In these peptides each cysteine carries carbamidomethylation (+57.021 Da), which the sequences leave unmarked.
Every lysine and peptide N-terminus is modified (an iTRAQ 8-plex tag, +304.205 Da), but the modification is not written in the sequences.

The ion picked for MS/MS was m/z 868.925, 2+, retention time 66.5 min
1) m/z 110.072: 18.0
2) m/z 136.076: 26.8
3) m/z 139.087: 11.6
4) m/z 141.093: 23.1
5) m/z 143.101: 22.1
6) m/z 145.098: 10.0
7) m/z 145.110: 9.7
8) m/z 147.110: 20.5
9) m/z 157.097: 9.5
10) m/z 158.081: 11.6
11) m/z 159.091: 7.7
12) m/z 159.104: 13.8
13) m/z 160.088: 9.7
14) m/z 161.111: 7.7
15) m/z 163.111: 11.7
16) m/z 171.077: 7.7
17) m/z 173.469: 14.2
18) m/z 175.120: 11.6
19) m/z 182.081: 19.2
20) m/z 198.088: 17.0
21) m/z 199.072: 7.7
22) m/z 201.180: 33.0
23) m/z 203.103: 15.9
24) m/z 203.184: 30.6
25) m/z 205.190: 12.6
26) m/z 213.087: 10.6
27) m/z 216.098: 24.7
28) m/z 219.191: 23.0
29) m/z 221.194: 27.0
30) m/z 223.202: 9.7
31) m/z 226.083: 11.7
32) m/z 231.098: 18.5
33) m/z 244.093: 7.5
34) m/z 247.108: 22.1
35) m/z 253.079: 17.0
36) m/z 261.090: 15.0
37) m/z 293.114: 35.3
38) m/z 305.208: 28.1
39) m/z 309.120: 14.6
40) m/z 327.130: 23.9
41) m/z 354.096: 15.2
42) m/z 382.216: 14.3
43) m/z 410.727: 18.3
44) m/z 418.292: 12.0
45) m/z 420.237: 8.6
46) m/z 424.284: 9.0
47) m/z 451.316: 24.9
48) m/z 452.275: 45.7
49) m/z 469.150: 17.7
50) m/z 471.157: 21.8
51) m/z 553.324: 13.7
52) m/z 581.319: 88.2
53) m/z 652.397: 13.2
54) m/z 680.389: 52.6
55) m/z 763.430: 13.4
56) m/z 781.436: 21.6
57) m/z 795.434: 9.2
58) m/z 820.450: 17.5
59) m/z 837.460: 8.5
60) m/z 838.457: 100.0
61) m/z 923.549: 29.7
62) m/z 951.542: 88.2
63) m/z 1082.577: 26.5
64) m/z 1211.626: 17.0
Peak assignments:
- 182.081: y_1 +Y
- 452.275: b_1 +F
- 581.319: b_2 +E
- 680.389: b_3 +V
- 781.436: b_4 +T
- 838.457: b_5 +G
- 951.542: b_6 +L
- 1082.577: b_7 +M
- 1211.626: b_8 +E
- 293.114: y_2-H2O
- 763.430: b_4-H2O
- 820.450: b_5-H2O
- 424.284: a_1
- 553.324: a_2
- 652.397: a_3
- 923.549: a_6
- 198.088: internal NT-H2O
- 203.103: internal TE-CO
- 213.087: internal TE-H2O
- 216.098: internal NT
- 226.083: internal EN-H2O
- 231.098: internal TE
- 244.093: internal EN
- 261.090: internal ME
- 136.076: imm. Y
Match: FEVTGLMENTEY (confidence 99%)
PTMs: only the fixed ones
Elemental formula: C70[13C]7H117N16[15N]O26S
Calculated monoisotopic mass: 1735.8282 Da
Intensity explained: 54%
Backbone bonds with an ion: 9 of 11
Measured neutral mass: 1735.835 Da
Peptide ends: one end was not made by the enzyme
Residues the ladder does not order: N9-E11

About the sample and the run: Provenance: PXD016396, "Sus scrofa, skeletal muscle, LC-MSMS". Derived from Sus scrofa domesticus. Sample conditions: run type: fraction series; strain: Duroc x Landrace x Large White crossbred; material: longissimus dorsi skeletal muscle; multiplexed diets: control (1.31% lysine), lysine deficiency (0.83% lysine), lysine rescue, pooled reference; fraction: 10. The proteins were cleaved with trypsin. Tandem mass spectra were obtained on Orbitrap Fusion by means of HCD fragmentation.